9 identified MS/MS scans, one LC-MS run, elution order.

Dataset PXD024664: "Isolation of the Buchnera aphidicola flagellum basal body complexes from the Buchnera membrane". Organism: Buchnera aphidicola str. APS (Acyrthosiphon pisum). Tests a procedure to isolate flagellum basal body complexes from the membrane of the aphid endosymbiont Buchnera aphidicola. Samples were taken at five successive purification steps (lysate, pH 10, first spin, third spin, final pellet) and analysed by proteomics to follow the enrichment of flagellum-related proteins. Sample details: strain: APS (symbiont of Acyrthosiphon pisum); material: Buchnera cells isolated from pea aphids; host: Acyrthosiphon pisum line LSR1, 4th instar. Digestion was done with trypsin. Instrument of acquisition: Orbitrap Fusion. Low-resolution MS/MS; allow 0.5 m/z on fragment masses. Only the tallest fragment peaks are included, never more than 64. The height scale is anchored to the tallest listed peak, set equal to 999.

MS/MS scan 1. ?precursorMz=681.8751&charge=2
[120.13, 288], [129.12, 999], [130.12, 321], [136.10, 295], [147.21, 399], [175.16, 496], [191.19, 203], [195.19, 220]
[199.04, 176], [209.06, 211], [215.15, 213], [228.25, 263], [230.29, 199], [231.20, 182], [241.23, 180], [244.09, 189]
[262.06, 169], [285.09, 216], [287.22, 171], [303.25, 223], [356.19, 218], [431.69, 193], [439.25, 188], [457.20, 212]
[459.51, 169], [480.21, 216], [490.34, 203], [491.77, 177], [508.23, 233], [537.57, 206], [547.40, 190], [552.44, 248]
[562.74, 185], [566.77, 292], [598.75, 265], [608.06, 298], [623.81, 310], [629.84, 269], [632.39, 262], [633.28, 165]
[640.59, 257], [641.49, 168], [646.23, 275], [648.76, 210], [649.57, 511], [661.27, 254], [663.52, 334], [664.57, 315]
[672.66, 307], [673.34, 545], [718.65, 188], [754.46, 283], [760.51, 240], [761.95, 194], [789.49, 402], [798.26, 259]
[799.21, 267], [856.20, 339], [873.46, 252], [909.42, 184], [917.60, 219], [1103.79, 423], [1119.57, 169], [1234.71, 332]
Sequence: KMTELNITEKR 0.99
PTMs: none; Bond coverage: 7 of 10; Measured neutral mass: 1361.736 Da
Fragment matches: 175.16: y1; 303.25: y2; 490.34: b4; 552.44: y9²⁺; 646.23: y5; 673.34: parent-H2O²⁺; 760.51: y6; 873.46: y7; 1103.79: y9; 1234.71: y10

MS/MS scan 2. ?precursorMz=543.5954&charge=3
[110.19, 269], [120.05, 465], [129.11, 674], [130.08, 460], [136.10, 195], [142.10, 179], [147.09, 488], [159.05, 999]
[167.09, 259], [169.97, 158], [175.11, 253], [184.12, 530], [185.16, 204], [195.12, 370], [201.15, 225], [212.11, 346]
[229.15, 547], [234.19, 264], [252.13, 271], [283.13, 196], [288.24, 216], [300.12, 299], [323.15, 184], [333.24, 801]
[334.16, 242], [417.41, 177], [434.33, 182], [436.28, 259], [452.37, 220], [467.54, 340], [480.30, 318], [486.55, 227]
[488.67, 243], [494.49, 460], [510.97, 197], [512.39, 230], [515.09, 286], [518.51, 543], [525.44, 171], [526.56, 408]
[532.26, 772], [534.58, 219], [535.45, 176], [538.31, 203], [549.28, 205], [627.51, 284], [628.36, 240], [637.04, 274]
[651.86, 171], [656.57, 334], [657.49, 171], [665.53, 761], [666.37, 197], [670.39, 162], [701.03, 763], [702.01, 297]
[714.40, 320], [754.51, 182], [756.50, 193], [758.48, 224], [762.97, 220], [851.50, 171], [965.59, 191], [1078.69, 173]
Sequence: NNAGGHINHSFFWK 0.99
PTMs: none; Bond coverage: 11 of 13; Measured neutral mass: 1627.764 Da
Fragment matches: 110.19: imm H; 120.05: imm F; 129.11: y1-H2O; 147.09: y1; 159.05: imm W; 167.09: y2²⁺; 201.15: a2; 212.11: b2-NH3; 229.15: b2; 283.13: b3-NH3; 300.12: b3; 333.24: y2; 480.30: y3; 627.51: y4; 637.04: y10²⁺; 665.53: y11²⁺; 701.03: y12²⁺; 714.40: y5; 851.50: y6; 965.59: y7; 1078.69: y8

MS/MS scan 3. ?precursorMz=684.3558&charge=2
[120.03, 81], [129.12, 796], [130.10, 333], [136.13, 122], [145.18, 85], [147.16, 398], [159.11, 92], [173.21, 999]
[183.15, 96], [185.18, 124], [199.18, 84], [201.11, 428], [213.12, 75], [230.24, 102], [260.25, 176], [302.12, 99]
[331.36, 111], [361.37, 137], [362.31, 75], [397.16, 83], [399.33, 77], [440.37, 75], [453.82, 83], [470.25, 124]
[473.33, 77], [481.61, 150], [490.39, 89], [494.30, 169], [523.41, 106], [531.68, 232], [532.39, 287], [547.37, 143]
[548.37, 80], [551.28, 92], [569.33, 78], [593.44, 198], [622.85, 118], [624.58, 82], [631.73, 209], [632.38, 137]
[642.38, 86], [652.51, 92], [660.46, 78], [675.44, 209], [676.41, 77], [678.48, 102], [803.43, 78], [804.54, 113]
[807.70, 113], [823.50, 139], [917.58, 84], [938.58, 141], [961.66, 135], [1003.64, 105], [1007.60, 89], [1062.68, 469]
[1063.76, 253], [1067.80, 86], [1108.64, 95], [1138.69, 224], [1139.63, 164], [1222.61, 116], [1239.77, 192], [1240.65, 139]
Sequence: KTAEDYLGETIK 0.99
PTMs: none; Bond coverage: 10 of 11; Measured neutral mass: 1366.697 Da
Fragment matches: 129.12: y1-H2O; 136.13: imm Y; 147.16: y1; 213.12: b2-NH3; 230.24: b2; 260.25: y2; 361.37: y3; 473.33: y4-NH3; 490.39: y4; 547.37: y5; 660.46: y6; 675.44: parent-H2O²⁺; 803.43: b7-H2O; 804.54: b7-NH3; 823.50: y7; 938.58: y8; 1007.60: b9; 1108.64: b10; 1138.69: y10; 1139.63: y10+i; 1239.77: y11; 1240.65: y11+i

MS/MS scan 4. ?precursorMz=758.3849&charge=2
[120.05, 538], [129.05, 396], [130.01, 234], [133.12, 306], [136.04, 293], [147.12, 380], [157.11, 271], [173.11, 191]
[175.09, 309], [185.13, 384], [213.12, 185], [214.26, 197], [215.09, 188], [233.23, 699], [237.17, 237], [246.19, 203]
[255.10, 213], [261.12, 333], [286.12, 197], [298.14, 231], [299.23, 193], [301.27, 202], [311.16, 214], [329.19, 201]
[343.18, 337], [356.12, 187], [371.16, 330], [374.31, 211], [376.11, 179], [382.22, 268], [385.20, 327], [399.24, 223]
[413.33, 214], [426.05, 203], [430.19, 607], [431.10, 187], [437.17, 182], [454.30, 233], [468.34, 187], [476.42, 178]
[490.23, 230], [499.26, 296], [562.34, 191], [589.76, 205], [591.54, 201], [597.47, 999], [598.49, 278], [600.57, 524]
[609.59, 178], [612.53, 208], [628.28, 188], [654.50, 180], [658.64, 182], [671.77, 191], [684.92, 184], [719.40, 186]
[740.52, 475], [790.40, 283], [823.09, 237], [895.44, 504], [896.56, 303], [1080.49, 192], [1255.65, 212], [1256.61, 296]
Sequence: FIC(cam)SIANIPEHSK 0.99
PTMs: carbamidomethylation on C3; Bond coverage: 6 of 12; Measured neutral mass: 1514.755 Da
Fragment matches: 129.05: y1-H2O; 147.12: y1; 233.23: a2; 261.12: b2; 371.16: y3; 490.23: b4-H2O; 597.47: y5; 598.49: y5+i; 628.28: y11²⁺; 684.92: y12²⁺; 895.44: y8; 896.56: y8+i; 1255.65: y11

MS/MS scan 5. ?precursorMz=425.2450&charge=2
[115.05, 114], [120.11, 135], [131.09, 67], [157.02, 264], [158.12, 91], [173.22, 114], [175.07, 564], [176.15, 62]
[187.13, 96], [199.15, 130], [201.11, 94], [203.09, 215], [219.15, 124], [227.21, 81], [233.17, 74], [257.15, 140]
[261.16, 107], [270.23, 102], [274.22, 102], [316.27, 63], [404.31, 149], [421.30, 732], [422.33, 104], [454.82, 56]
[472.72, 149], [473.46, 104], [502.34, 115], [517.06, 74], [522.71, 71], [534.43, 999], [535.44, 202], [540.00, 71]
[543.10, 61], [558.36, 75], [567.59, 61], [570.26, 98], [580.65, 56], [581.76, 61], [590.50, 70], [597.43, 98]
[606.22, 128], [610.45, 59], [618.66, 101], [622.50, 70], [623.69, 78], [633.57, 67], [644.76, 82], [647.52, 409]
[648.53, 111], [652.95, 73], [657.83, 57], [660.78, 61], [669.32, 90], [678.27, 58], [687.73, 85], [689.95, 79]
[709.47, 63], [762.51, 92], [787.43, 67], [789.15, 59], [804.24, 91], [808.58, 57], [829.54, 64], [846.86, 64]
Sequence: SDIIFVR 0.99
PTMs: none; Bond coverage: 5 of 6; Measured neutral mass: 848.475 Da
Fragment matches: 120.11: imm F; 175.07: a2 or y1; 203.09: b2; 257.15: y2-NH3; 274.22: y2; 316.27: b3; 404.31: y3-NH3; 421.30: y3; 422.33: y3+i; 534.43: y4; 535.44: y4+i; 558.36: b5-H2O; 647.52: y5; 648.53: y5+i; 762.51: y6

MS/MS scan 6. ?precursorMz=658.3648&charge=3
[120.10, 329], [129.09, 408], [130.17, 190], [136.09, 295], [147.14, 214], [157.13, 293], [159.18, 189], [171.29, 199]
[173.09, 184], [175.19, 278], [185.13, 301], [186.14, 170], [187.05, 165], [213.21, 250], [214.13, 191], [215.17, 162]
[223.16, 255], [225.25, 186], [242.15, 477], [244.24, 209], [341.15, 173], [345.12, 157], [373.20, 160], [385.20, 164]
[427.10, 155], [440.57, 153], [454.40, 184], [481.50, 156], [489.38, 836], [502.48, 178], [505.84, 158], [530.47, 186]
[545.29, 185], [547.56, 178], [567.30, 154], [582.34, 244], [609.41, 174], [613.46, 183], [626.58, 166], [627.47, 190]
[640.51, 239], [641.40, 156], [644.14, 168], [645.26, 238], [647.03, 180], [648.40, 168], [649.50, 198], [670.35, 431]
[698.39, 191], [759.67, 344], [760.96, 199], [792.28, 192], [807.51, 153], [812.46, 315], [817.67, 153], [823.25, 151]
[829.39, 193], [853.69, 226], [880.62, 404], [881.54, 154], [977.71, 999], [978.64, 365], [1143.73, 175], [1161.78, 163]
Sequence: LQVSAGAANPSPPIGPALGQK 0.99
PTMs: none; Bond coverage: 11 of 20; Measured neutral mass: 1972.073 Da
Fragment matches: 129.09: y1-H2O; 147.14: y1; 223.16: y4²⁺; 242.15: b2; 341.15: b3; 489.38: y10²⁺; 547.56: b12²⁺; 609.41: b7-H2O; 613.46: y6; 627.47: b7; 670.35: y7; 698.39: b8; 812.46: b9; 880.62: y9; 881.54: y9+i; 977.71: y10; 978.64: y10+i; 1161.78: y12

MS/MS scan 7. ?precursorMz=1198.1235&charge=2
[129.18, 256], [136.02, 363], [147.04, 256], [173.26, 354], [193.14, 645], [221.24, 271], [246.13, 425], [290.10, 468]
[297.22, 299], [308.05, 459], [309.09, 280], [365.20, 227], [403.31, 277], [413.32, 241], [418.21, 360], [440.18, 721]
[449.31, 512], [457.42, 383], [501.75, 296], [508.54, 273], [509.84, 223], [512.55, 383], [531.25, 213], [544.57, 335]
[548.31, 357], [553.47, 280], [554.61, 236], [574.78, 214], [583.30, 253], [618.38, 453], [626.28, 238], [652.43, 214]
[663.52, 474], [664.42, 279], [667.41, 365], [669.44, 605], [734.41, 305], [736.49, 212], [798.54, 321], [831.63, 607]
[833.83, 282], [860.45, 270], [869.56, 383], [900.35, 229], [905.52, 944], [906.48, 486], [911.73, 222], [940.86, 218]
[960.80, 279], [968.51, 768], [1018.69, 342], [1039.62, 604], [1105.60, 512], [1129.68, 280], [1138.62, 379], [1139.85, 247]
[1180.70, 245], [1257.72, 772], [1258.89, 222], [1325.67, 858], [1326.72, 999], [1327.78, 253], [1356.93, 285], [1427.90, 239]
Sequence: KDVNPDEAVAVGAAVQGGVLSGDVK 0.98
PTMs: none; Bond coverage: 13 of 24; Measured neutral mass: 2394.232 Da
Fragment matches: 129.18: y1-H2O; 147.04: y1; 246.13: y2; 418.21: y4; 440.18: b4-NH3; 457.42: b4; 618.38: y6; 652.43: b6-NH3; 669.44: b6; 798.54: b7; 831.63: y9; 869.56: b8; 968.51: b9; 1039.62: b10; 1129.68: y12; 1138.62: b11; 1257.72: y14; 1258.89: y14+i; 1356.93: y15; 1427.90: y16

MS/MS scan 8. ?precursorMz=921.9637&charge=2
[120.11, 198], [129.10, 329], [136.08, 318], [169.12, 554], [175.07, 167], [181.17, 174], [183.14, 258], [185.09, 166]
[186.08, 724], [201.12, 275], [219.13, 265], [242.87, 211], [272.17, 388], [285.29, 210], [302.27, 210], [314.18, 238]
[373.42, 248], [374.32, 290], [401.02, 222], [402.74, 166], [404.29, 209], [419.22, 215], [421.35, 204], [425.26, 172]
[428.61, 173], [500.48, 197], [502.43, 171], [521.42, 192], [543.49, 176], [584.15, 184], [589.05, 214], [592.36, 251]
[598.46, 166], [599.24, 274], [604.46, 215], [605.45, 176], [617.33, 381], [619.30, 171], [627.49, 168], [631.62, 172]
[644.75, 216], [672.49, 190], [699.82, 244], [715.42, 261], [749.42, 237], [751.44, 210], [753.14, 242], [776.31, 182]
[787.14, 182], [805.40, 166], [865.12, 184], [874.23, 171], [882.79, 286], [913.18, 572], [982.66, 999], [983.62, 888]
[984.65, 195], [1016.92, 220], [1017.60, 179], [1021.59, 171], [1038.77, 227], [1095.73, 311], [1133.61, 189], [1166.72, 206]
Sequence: GQVFDYDLEALAFINK 0.90
PTMs: none; Bond coverage: 7 of 15; Measured neutral mass: 1841.913 Da
Fragment matches: 120.11: imm F; 129.10: y1-H2O; 136.08: imm Y; 169.12: b2-NH3; 186.08: b2; 285.29: b3; 374.32: y3; 404.29: a4; 521.42: y4; 592.36: y5; 776.31: y7; 913.18: parent-H2O²⁺; 1133.61: y10

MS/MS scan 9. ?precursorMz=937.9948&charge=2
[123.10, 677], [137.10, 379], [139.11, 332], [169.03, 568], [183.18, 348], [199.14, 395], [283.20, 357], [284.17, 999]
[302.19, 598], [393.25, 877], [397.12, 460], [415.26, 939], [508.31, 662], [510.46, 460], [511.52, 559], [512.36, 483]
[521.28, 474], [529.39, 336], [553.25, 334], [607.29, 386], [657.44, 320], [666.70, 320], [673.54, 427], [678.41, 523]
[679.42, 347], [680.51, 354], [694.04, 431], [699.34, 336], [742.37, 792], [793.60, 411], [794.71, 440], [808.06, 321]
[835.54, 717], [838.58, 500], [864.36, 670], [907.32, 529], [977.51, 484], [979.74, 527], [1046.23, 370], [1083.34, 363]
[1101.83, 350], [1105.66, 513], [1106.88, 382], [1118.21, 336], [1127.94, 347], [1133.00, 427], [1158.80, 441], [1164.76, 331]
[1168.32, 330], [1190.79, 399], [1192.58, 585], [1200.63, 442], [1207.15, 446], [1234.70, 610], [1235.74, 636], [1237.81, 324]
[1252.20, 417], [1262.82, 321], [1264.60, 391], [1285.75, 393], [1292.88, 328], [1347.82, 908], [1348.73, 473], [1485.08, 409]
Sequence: DSVLIIEQLADAVDARF 0.99
PTMs: none; Bond coverage: 11 of 16; Measured neutral mass: 1873.975 Da
Fragment matches: 284.17: b3-H2O; 302.19: b3; 393.25: y3; 415.26: b4; 508.31: y4; 607.29: y5; 678.41: y6; 864.36: y8; 977.51: y9; 1105.66: y10; 1234.70: y11; 1347.82: y12; 1348.73: y12+i